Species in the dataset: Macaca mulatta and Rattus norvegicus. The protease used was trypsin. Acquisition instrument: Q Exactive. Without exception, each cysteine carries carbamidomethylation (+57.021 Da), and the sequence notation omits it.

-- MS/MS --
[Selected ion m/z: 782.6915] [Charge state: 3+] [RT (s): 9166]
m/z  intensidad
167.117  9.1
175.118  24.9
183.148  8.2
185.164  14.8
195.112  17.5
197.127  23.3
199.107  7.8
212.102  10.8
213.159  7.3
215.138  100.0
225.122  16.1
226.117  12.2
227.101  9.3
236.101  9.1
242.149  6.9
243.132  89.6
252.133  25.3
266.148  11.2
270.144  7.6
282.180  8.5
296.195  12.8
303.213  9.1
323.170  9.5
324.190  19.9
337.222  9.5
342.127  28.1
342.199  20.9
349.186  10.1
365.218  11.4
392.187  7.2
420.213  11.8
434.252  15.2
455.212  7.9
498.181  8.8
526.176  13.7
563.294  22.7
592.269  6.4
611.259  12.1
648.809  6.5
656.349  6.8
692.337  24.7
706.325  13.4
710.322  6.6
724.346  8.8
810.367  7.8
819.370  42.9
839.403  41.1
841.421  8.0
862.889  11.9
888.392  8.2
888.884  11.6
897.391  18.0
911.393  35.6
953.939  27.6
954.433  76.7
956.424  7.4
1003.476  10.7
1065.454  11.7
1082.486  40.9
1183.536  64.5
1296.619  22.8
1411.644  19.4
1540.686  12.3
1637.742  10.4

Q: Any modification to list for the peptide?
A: Yes. Modification entry: phosphorylation on S5.

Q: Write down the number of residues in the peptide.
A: A total of 19 residues.

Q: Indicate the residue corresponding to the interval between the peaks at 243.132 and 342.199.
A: Here the gap is 99.067, a match for valine (V) with its residue mass of 99.068.

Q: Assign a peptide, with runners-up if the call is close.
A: ELVLS[Phospho]SPEDLTQDFEEMKR
P(correct): 85%
Runners-up: ELVLSS[Phospho]PEDLTQDFEEMKR (confidence 15%)
The fragments leave the site open.

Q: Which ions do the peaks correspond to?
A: 175.12: y1; 185.16: int(LV-28); 199.11: int(PE-28); 213.16: int(LV); 215.14: a2; 225.12: b2-18; 227.10: int(PE); 243.13: b2; 303.21: y2; 324.19: b3-18; 342.13: int(PED); 342.20: b3; 434.25: y3; 455.21: int(PEDL); 563.29: y4; 592.27: y9(2+); 648.81: y10(2+); 692.34: y5; 706.33: y11(2+); 810.37: y13-18(2+); 819.37: y13(2+); 839.40: y6; 862.89: y14(2+); 897.39: y15-98(2+); 953.94: y16-98(2+); 954.43: y7; 1003.48: y17-98(2+); 1065.45: y8-17; 1082.49: y8; 1183.54: y9; 1296.62: y10; 1411.64: y11; 1540.69: y12; 1637.74: y13

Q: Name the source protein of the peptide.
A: Microtubule associated protein 1A (MAP1A, F6VXP6, Macaca mulatta), residues 708 to 726; it is shared, with other genes numbering 1.

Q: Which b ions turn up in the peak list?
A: b2 and b3.

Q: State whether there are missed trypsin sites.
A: The chain stayed uncut after K18, which makes 1.